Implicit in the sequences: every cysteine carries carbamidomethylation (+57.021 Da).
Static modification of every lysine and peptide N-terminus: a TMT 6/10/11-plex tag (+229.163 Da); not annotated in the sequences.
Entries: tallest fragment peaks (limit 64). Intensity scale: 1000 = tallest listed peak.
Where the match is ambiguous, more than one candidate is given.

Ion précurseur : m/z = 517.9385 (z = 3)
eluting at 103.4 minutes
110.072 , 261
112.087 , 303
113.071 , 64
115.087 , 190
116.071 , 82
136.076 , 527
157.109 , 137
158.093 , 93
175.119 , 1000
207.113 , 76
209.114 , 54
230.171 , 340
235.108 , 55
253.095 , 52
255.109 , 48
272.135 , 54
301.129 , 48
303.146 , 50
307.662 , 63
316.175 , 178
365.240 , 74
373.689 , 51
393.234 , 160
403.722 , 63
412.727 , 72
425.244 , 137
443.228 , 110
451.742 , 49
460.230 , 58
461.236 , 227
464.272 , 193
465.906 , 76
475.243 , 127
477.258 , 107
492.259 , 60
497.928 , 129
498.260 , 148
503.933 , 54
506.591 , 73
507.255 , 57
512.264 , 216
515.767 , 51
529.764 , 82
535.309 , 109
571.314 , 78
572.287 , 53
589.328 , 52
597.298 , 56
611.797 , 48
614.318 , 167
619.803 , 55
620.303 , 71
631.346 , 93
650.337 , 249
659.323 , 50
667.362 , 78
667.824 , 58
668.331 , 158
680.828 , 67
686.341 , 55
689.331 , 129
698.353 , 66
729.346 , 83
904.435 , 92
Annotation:
y(1)	175.119
imm. Y	136.076
intact tag	230.171
imm. R-NH3	112.087
imm. H	110.072
b(4)	650.337
b(6)²⁺	461.236
parent-NH3³⁺	512.264
b(2)	464.272
y(4)²⁺	316.175
y(4)-NH3	614.318
b(1)	393.234
y(1)-H2O	157.109
y(6)-NH3²⁺	443.228
b(3)	535.309
y(3)-NH3	477.258
y(4)	631.346
y(1)-NH3	158.093
b(6)-NH3	904.435
y(5)-NH3	729.346
b(7)²⁺	529.764
a(1)	365.240
b(5)²⁺	403.722
y(4)-NH3²⁺	307.662
int(DR)	272.135
int(N[Deamidated]H)	253.095
y(5)²⁺	373.689
y(6)²⁺	451.742
int(HY)	301.129
Possible sequences: {"YAADRN[Deamidated]HYRR": 0.99}
Mods: deamidation on N6
Formula: C64[13C]4H103N22[15N]O19
Theoretical neutral mass: 1550.7905 Da
Error: +2.0 ppm
Taxon: Mus musculus
Observed mass: 1550.794 Da
Order taken from the database: Y8-R9

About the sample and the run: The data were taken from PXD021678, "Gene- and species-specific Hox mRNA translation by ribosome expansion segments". The sample under study is from Mus musculus. Conditions of this sample: strain: C3H/10T1/2; material: cell lysate; extract: 4xS1m aptamer RNA pulldown, RNase A eluate. Protein digestion was performed with trypsin. Precursors were fragmented using HCD; instrument: LTQ Orbitrap Elite.